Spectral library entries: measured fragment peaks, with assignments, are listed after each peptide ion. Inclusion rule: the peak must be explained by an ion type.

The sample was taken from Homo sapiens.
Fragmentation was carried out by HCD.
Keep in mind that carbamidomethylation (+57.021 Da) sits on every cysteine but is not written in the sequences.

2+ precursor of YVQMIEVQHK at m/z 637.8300
[110.071]=83[immonium H] [129.102]=135[y1-H2O] [136.076]=664[immonium Y] [147.113]=81[y1] [228.134]=144[VQ internal]
[235.144]=999[a2] [263.139]=245[b2] [266.161]=65[y2-H2O] [284.171]=296[y2] [374.177]=46[MIE internal]
[391.198]=424[b3] [394.219]=80[y3-H2O] [395.203]=66[y3-NH3] [412.228]=123[y3] [494.236]=46[EVQH internal]
[497.760]=351[y8-H2O++] [498.255]=421[y8-NH3++] [506.768]=45[y8++] [511.298]=193[y4] [522.239]=42[b4]
[629.321]=178[precursor-NH3++] [640.341]=342[y5] [753.425]=338[y6] [764.365]=46[b6] [867.434]=58[y7-NH3]
[884.463]=456[y7] [995.498]=318[y8-NH3] [1012.529]=330[y8]
Probability correct: 0.99

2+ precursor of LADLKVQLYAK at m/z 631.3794
[129.102]=772[y1-H2O] [130.087]=269[y1-NH3] [136.076]=618[immonium Y] [147.113]=573[y1] [157.134]=293[a2]
[185.129]=318[b2] [201.124]=141[y2-NH3] [218.151]=418[y2] [235.107]=109[YA internal] [300.155]=999[b3]
[341.219]=89[VQL internal] [381.214]=249[y3] [385.246]=99[a4] [413.243]=90[b4] [425.265]=87[y7++]
[481.809]=119[y8++] [494.302]=88[y4] [539.320]=390[y9++] [574.839]=411[y10++] [622.361]=93[y5]
[721.425]=630[y6] [768.475]=108[b7] [849.523]=432[y7] [881.551]=218[b8] [962.608]=231[y8]
[1077.634]=310[y9]
Probability correct: 0.99

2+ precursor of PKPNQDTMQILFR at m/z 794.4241
[120.082]=101[immonium F] [175.120]=140[y1] [184.109]=21[PN-CO internal] [212.105]=184[PN internal] [226.157]=474[b2]
[305.163]=34[y2-NH3] [322.191]=104[y2] [340.164]=100[PNQ internal] [435.275]=148[y3] [455.192]=97[PNQD internal]
[548.358]=104[y4] [672.847]=39[y11-H2O++] [673.340]=142[y11-NH3++] [676.424]=52[y5] [681.850]=944[y11++]
[737.381]=32[y12-NH3++] [745.895]=148[y12++] [785.917]=90[precursor-NH3++] [807.461]=137[y6] [908.502]=215[y7]
[1023.531]=247[y8] [1151.589]=211[y9] [1265.646]=139[y10] [1362.696]=999[y11]
Probability correct: 0.99

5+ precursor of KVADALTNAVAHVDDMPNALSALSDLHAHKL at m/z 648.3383
[104.053]=186[immonium M] [110.071]=155[immonium H] [131.081]=105[SA-CO internal] [159.076]=140[SA internal] [173.128]=126[LS-CO internal]
[201.123]=94[LS internal] [209.103]=75[AH internal] [212.103]=414[PN internal] [254.149]=80[ALS-H2O internal] [260.196]=182[y2]
[272.160]=112[ALS internal] [283.140]=134[PNA internal] [397.256]=106[y3] [460.751]=143[y8++] [468.293]=104[y4]
[485.273]=125[b5] [517.293]=250[y9++] [529.626]=203[y15+++] [552.813]=217[y10++] [587.325]=113[b12-H2O++]
[596.327]=999[b12++] [598.356]=147[b6] [605.349]=128[y5] [645.323]=108[b19+++] [645.861]=85[b13++]
[652.870]=290[y12++] [688.386]=147[y13++] [703.370]=82[b14++] [718.443]=77[y6] [745.413]=109[y14++]
[752.380]=81[y21+++] [760.889]=803[b15++] [793.936]=114[y15++] [817.411]=95[b16-H2O++] [817.900]=104[b16-NH3++]
[826.409]=832[b16++] [833.465]=93[y7] [920.495]=339[y8] [923.437]=80[b18-NH3++] [931.955]=249[b18++]
[932.459]=314[b18++ isotope] [958.970]=77[b19-NH3++] [967.478]=221[b19++] [1033.585]=126[y9] [1191.648]=120[b12]
Probability correct: 0.99